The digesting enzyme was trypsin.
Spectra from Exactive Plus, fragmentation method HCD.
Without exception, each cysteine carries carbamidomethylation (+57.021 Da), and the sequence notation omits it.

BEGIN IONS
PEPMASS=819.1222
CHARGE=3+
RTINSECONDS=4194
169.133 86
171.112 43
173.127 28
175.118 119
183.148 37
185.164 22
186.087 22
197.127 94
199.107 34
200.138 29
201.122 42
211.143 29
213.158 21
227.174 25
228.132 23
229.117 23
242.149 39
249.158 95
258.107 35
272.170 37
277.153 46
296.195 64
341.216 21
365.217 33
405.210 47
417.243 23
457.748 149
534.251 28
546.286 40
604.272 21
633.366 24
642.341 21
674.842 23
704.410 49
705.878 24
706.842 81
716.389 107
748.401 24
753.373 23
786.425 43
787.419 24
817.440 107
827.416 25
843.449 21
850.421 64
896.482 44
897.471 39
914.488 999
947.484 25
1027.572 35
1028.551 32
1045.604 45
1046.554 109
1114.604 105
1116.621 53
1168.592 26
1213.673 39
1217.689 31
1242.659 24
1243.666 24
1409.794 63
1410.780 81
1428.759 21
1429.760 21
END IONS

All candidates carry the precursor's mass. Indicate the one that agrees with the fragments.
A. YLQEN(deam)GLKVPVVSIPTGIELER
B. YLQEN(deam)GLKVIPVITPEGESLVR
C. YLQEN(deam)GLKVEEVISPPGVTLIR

Answer: A (YLQEN(deam)GLKVPVVSIPTGIELER). Ion matches (b and y): 18 for A, 7 for B and 7 for C.

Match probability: 0.95
Fragment annotation:
| m/z | ion |
|---|---|
| 914.488 | y8 |
| 457.748 | y8++ |
| 175.118 | y1 |
| 1046.554 | b9 |
| 817.440 | y7 |
| 716.389 | y6 |
| 1114.604 | y10 |
| 249.158 | a2 |
| 197.127 | int. VP |
| 169.133 | int. VP-CO |
| 296.195 | int. VPV |
| 1409.794 | y13 |
| 405.210 | b3 |
| 277.153 | b2 |
| 896.482 | y8-H2O |
| 171.112 | int. GL |
| 201.122 | int. SI |
| 546.286 | y4 |
| 242.149 | int. LQ |
| 1213.673 | y11 |
| 897.471 | y8-NH3 |
| 183.148 | int. IP-CO |
| 1027.572 | y9 |
| 258.107 | int. QE |
| 199.107 | int. PT |
| 211.143 | int. IP |
| 173.127 | int. SI-CO |
| 534.251 | b4 |
| 947.484 | b8 |
| 1243.666 | b11 13C |
| 705.878 | b13-H2O++ |
| 1242.659 | b11 |
| 417.243 | y3 |
| 1429.760 | b13 13C |
| 1428.759 | b13 |
| 642.341 | y5-NH3 |